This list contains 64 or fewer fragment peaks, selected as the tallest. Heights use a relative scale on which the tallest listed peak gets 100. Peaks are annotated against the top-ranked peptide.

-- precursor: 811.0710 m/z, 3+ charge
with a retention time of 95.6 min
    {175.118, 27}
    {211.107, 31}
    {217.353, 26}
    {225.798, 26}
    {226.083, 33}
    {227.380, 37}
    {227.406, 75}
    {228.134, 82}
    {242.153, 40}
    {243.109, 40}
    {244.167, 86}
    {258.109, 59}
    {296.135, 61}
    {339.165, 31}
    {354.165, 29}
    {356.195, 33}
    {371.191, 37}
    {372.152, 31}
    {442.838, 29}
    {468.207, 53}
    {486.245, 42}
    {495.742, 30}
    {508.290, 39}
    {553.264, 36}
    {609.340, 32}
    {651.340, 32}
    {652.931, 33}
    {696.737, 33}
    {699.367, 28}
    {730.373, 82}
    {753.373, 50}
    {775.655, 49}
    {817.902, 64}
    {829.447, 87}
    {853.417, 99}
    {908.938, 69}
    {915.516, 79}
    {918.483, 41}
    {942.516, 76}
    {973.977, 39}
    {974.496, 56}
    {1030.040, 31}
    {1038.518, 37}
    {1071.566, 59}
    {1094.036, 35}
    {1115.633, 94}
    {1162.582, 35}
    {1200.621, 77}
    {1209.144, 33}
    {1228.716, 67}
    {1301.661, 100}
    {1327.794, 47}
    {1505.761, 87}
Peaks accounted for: b(2)-NH3 at 211.107 | b(2) at 228.134 | y(4)-H2O(2+) at 242.153 | internal NQ at 243.109 | y(2) at 244.167 | internal QE at 258.109 | b(3)-NH3 at 339.165 | b(3) at 356.195 | internal QEL at 371.191 | internal NQE at 372.152 | b(4)-NH3 at 468.207 | y(11)(2+) at 651.340 | y(6) at 730.373 | y(13)(2+) at 753.373 | y(14)(2+) at 817.902 | y(7) at 829.447 | y(15)(2+) at 853.417 | y(16)-NH3(2+) at 908.938 | y(8) at 942.516 | y(17)(2+) at 973.977 | y(18)(2+) at 1038.518 | y(9) at 1071.566 | y(19)-NH3(2+) at 1094.036 | y(10) at 1200.621 | y(11) at 1301.661 | y(13) at 1505.761
Possible sequences:
- LNQELQAEGFTEEIVNDKEPK (confidence 99%)
PTMs: none; Mass error: -0.1 ppm; Matched intensity: 57%; Backbone bonds with an ion: 13 of 20; Protein match: tRNA-binding domain-containing protein (SPD_1713, A0A0H2ZLZ0); Measured neutral mass: 2430.191 Da; Residues whose order the peaks leave open: L1-N2, L5-Q6, G9-F10, N16-E19, P20-K21

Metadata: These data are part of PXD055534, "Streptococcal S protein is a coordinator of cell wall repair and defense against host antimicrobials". The sample analysed here came from Streptococcus pneumoniae D39. Sample conditions: strain: D39; material: cell lysate; medium: C+Y medium; time: exponential phase (OD600 0.2); extract: GFP-Trap pull-down. The digestion used trypsin. Note that the instrument was Orbitrap Exploris 480.